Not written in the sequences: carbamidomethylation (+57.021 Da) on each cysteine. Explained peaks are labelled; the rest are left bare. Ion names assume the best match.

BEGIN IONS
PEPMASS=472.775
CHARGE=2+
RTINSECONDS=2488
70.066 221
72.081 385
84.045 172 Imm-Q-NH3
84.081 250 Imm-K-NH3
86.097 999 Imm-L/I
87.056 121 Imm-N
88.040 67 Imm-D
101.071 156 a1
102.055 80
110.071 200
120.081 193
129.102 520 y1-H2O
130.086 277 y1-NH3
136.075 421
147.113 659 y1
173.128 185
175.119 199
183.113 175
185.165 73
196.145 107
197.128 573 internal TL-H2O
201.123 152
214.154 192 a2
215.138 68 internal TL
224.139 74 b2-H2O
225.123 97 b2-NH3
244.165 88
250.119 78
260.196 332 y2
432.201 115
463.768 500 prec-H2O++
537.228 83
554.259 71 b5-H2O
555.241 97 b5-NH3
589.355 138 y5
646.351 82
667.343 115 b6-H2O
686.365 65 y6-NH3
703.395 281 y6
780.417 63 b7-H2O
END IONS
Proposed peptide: QLNDTLLK
Confidence: 99%
Modifications: none
Molecular formula: C41H73N11O14
Share of listed intensity explained: 67%
Cleavages seen: 4 of 7
Protein's organism: Nasonia vitripennis
Precursor neutral mass: 943.535 Da
Order not shown by the fragments: Q1-L2, D4-L6

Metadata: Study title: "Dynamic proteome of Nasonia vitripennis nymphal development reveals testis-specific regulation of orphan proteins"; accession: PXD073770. Sample: Nasonia vitripennis. Digestion of the proteins employed trypsin. The instrument was Q Exactive HF.